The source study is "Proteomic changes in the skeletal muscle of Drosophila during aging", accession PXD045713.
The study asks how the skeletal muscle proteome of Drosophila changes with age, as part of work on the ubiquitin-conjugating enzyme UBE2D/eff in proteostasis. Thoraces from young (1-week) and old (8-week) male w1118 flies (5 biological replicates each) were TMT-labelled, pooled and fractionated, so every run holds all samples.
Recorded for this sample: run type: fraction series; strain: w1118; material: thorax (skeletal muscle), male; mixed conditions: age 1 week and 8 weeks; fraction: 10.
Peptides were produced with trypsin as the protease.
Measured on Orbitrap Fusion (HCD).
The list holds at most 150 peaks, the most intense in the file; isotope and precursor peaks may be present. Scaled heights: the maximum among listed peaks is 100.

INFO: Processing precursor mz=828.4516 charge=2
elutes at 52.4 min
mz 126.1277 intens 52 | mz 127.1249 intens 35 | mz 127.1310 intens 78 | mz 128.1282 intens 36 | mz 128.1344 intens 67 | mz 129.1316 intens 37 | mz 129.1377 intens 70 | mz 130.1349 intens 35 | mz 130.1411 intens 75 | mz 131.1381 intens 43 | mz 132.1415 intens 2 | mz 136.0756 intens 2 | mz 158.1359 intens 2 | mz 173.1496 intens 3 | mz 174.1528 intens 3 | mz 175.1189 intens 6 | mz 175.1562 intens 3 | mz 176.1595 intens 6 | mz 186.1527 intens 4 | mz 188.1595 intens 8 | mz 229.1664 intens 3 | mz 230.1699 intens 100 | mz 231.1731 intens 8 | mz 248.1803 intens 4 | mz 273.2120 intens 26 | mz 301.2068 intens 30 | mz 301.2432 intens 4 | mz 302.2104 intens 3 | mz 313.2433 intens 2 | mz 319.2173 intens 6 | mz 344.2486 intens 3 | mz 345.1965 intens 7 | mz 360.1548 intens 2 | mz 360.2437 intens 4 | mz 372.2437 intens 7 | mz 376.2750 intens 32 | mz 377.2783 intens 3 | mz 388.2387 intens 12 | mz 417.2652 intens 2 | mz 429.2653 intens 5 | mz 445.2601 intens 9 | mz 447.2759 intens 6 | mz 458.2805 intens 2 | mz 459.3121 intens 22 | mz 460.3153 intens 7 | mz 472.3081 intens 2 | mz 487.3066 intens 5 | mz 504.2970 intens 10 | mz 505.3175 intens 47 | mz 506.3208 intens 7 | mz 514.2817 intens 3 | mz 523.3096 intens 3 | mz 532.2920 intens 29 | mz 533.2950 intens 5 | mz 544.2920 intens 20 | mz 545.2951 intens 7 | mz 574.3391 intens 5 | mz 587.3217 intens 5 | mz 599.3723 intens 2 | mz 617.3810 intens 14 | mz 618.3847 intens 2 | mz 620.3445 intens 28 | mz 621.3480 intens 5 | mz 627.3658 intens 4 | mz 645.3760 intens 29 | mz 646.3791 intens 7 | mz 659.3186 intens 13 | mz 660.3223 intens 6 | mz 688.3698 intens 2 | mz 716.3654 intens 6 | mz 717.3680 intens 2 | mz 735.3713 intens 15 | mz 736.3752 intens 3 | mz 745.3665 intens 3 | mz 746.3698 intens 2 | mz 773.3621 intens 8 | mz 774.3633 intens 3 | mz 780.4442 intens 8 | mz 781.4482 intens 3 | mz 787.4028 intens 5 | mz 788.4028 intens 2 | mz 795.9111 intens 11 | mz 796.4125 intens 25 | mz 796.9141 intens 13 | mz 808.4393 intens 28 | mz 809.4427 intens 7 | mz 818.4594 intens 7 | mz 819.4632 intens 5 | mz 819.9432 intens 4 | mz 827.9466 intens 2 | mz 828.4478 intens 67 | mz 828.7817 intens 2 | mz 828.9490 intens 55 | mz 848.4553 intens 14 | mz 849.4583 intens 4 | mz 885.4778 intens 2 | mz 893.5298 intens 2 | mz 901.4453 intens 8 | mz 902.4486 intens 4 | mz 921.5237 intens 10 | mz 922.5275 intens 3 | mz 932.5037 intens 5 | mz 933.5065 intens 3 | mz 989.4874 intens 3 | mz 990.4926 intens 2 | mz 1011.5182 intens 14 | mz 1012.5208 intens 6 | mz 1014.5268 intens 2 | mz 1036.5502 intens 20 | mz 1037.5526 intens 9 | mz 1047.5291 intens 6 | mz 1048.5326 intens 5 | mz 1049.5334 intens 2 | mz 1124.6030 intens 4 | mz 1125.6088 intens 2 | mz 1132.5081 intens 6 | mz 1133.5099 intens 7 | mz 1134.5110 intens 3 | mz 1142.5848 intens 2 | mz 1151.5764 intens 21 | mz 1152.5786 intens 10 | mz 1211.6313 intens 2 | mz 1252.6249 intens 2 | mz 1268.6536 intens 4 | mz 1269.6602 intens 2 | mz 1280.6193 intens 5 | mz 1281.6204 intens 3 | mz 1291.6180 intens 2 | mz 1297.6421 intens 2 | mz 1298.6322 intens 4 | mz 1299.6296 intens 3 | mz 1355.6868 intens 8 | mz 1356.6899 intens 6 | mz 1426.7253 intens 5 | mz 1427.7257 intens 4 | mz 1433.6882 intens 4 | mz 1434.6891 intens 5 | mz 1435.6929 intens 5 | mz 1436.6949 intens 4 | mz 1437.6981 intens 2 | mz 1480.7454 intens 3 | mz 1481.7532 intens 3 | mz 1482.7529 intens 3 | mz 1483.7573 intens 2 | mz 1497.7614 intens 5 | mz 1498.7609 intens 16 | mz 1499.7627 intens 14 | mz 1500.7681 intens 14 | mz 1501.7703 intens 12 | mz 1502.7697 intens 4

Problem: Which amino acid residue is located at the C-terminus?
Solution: Lysine, K.

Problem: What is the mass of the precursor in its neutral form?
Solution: Computed: 1654.889 Da. Method: (m/z − 1.00728) × 2.

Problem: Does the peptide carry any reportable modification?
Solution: Yes, list a TMT 6/10/11-plex tag on the N-terminus and a TMT 6/10/11-plex tag on K11.

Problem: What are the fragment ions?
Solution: 376.2750 = y1 +K(+229.16) | 505.3175 = y2 +E | 620.3445 = y3 +D | 735.3713 = y4 +D | 848.4553 = y5 +L | 1011.5182 = y6 +Y | 1124.6030 = y7 +L | 1211.6313 = y8 +S | 1268.6536 = y9 +G | 1355.6868 = y10 +S | 301.2068 = b1 +(+229.16)-A | 388.2387 = b2 +S | 445.2601 = b3 +G | 532.2920 = b4 +S | 645.3760 = b5 +L | 808.4393 = b6 +Y | 921.5237 = b7 +L | 1036.5502 = b8 +D | 1151.5764 = b9 +D | 1280.6193 = b10 +E | 487.3066 = y2-H2O | 514.2817 = b4-H2O | 627.3658 = b5-H2O | 273.2120 = a1 | 360.2437 = a2 | 417.2652 = a3 | 504.2970 = a4 | 617.3810 = a5 | 780.4442 = a6 | 893.5298 = a7 | 1252.6249 = a10 | 828.4478 = p^2 | 136.0756 = imm Y | 230.1699 = cleaved tag | 126.1277 = tag reporter | 127.1249 = tag reporter | 127.1310 = tag reporter | 128.1282 = tag reporter | 128.1344 = tag reporter | 129.1316 = tag reporter | 129.1377 = tag reporter | 130.1349 = tag reporter | 130.1411 = tag reporter | 131.1381 = tag reporter | 132.1415 = tag reporter isotope | 231.1731 = cleaved tag isotope | 302.2104 = b1 isotope | 377.2783 = y1 isotope | 506.3208 = y2 isotope | 533.2950 = b4 isotope | 618.3847 = a5 isotope | 621.3480 = y3 isotope | 646.3791 = b5 isotope | 736.3752 = y4 isotope | 781.4482 = a6 isotope | 809.4427 = b6 isotope | 828.9490 = p^2 isotope | 849.4583 = y5 isotope | 922.5275 = b7 isotope | 1012.5208 = y6 isotope | 1037.5526 = b8 isotope | 1125.6088 = y7 isotope | 1152.5786 = b9 isotope | 1269.6602 = y9 isotope | 1281.6204 = b10 isotope | 1356.6899 = y10 isotope

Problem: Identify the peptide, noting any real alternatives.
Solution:
#1 (+229.16)-ASGSLYLDDEK(+229.16): high

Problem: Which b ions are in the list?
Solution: b1, b2, b3, b4, b5, b6, b7, b8, b9 and b10.

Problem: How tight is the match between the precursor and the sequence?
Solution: The error is +4.0 ppm, given a calculated m/z of 828.4483.

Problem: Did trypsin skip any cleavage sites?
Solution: Zero.